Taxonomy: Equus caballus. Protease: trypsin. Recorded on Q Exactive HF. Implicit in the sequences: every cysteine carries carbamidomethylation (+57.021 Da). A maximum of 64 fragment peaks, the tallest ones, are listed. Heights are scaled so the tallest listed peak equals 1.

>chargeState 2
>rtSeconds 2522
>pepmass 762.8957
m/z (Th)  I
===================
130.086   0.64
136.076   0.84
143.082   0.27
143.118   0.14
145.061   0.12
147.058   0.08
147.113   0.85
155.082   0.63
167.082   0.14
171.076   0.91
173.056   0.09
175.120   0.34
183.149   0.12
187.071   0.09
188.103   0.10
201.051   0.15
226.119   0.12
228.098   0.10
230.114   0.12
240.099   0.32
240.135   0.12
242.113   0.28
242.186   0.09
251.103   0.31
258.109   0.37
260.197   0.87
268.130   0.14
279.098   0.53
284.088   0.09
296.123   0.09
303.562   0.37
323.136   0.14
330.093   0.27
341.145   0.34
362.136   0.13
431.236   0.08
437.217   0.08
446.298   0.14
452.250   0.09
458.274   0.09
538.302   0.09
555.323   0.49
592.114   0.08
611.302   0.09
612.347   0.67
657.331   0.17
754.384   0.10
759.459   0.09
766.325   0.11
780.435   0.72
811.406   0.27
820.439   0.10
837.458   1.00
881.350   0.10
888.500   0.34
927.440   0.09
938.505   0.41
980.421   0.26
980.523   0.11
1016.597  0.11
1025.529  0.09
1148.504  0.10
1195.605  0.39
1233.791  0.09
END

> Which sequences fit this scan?
YDTEKEDVVSVLK (very strong)

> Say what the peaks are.
y1-NH3 = 130.09; imm Y = 136.08; y1 = 147.11; y2-H2O = 242.19; a2 = 251.10; y2 = 260.20; b2 = 279.10; b3-H2O = 362.14; y4 = 446.30; precursor-NH3²⁺ = 754.38; y7 = 759.46; b6 = 766.33; b7 = 881.35; y8 = 888.50; b8 = 980.42; y9 = 1016.60; b10-H2O = 1148.50

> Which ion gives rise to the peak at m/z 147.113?
Peak m/z 147.113 -> y1: the last residue (K), charge 1+.